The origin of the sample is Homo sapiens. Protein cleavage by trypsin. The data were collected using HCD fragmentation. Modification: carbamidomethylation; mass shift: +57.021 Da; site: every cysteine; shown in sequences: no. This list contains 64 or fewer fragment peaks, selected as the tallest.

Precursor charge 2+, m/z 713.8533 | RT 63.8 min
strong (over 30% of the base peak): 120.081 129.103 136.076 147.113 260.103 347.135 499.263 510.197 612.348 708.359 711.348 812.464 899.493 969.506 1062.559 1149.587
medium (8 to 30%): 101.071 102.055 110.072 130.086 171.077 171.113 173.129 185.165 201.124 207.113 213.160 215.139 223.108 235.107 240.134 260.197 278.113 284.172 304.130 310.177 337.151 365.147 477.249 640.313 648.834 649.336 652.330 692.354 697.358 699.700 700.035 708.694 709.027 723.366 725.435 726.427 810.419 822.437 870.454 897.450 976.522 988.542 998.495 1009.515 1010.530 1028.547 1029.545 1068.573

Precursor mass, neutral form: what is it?
That works out to 1425.692 Da: (m/z − 1.00728) × 2.

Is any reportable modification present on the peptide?
Yes, as follows: carbamylation on the N-terminus.

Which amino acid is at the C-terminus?
Lysine, symbol K.

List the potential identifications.
* (+43.01)-SFSYSSLLSQHK - 99%

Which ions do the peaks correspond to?
imm(Q) 101.071
imm(H) 110.072
imm(F) 120.081
y1-H2O 129.103
y1-NH3 130.086
imm(Y) 136.076
y1 147.113
int(SL-CO) 173.129
int(SL) 201.124
int(FS-CO) 207.113
int(FS) 235.107
b2-H2O 260.103
b2 278.113
y2 284.172
a3 337.151
b3-H2O 347.135
b3 365.147
y4 499.263
b4-H2O 510.197
y5 612.348
y11-NH3(2+) 640.313
y11(2+) 648.834
y11(2+) M+1 649.336
y6 725.435
y7 812.464
y8 899.493
y9 1062.559
y10 1149.587